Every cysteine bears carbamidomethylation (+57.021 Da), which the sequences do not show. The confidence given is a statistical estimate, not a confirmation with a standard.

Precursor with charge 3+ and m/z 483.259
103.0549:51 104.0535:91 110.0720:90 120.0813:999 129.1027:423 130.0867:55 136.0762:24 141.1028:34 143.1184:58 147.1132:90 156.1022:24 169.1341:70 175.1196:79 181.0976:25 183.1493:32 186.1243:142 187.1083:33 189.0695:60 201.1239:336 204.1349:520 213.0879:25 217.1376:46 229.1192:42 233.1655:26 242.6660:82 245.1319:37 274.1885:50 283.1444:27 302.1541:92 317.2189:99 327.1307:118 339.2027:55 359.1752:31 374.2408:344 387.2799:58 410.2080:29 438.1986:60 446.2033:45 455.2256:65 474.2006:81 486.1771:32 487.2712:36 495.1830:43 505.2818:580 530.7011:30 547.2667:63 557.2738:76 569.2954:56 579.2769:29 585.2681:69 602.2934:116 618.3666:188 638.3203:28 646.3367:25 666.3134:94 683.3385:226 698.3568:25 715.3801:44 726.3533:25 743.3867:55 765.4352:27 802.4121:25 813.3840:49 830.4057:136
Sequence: DIKPDNFLMGIGK, probability 0.99
Molecular formula: C65H106N16O19S
Monoisotopic mass: 1446.7541 Da
From protein: non-specific serine/threonine protein kinase (FUG_LOCUS55333, A0A2H3G1G2)
Position in protein: 131-143
Taxon: Gibberella zeae
What each peak is:
120.08 imm F
505.28 y5
204.13 y2
129.10 y1-18
374.24 y4
201.12 a2
683.34 b6
618.37 y6
186.12 y2-18
830.41 b7
327.13 int. PDN
317.22 y3
666.31 b6-17
302.15 int. LMG
104.05 imm M
147.11 y1
474.20 int. PDNF
557.27 b10-18^2
455.23 int. KPDN
189.07 int. MG
569.30 b5
130.09 y1-17
339.20 b3-18
813.38 b7-17
217.14 int. LM-28
229.12 b2
245.13 int. LM
187.11 y2-17
359.18 int. MGIG
765.44 y7
213.09 int. PD
802.41 a7

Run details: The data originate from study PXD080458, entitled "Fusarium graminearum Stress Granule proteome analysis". Organism: Fusarium graminearum. Enzyme: trypsin. The mass spectrometer used for acquisition was Q Exactive.